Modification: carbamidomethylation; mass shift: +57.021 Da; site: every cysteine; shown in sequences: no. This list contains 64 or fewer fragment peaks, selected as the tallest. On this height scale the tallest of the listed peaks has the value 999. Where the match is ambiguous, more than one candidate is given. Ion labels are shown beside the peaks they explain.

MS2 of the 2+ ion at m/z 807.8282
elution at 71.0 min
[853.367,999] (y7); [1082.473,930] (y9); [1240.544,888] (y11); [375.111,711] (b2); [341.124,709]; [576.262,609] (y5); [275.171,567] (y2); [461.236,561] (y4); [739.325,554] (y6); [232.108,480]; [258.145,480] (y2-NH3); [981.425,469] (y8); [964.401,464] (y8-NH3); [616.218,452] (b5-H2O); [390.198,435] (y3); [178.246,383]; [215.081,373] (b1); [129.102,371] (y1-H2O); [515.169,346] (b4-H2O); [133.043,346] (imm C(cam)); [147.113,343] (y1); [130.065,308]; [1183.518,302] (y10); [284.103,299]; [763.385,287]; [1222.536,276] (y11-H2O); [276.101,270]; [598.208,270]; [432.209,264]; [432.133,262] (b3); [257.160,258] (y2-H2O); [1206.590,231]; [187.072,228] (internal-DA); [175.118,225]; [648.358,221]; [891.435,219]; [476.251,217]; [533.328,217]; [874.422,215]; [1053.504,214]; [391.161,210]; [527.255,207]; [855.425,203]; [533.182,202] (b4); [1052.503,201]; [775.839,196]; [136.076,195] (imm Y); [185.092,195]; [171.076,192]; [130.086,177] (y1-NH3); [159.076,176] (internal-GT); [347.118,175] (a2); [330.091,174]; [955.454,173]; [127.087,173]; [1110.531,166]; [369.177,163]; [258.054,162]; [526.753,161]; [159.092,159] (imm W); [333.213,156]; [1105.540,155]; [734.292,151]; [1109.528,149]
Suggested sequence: (+27.99)-WCGTTQNYDADQK
Chance of being right: 90%
Modifications: formylation on the N-terminus
Formula: C67H95N19O26S
Backbone bonds with an ion: 12 of 12
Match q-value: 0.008
Taxon: Homo sapiens
Order not shown by the fragments: none

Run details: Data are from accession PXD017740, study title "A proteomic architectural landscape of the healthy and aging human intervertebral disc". Derived from Homo sapiens. Conditions of this sample: material: intervertebral disc; extract: 4M guanidine hydrochloride extract, tryptic peptides; fraction: high pH reversed-phase fraction 2. Digestion enzyme: trypsin. Mass spectrometer: Orbitrap Fusion Lumos. Fragmentation method: HCD.